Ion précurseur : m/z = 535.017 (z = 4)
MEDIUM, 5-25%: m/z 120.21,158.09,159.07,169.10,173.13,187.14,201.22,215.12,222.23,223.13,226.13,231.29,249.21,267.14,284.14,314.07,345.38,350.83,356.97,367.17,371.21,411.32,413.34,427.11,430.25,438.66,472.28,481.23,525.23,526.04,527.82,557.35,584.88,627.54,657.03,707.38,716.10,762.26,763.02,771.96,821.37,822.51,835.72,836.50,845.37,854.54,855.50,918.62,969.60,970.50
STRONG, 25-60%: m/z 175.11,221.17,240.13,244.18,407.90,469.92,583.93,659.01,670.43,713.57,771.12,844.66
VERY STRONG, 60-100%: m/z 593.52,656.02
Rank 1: ASAHGGPENMIEELRAEVAR - almost certain, 99%
Molecular formula: C88H145N29O31S
Share of listed intensity explained: 27%
Bonds covered: 9 of 19
From protein: Acetyl-coenzyme A synthetase (acsA, A0R5G1)
Position in protein: 863-882
Order not fixed by the main ion series: A1-S2, A3-H4, P7-E8, I11-E13, L14-E17, V18-A19
Peak assignments: y1 (175.11), y3 2+ (173.13), y7 2+ (407.90), y10 2+ (593.52), y11 2+ (659.01), y12 2+ (716.10), b2 (159.07), b4 (367.17), b6 (481.23), b8 (707.38), b9 (821.37), b9 2+ (411.32), y1-NH3 (158.09), b9 isotope (822.51)

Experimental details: Origin (species): Mycolicibacterium smegmatis. Experimental condition: material: whole cells; medium: Middlebrook 7H9; time: mid-exponential phase (OD600 0.8); genotype: nagA deletion mutant. The enzyme used for digestion was trypsin. Instrument = Orbitrap Fusion. Fragment m/z values are accurate only to about 0.5.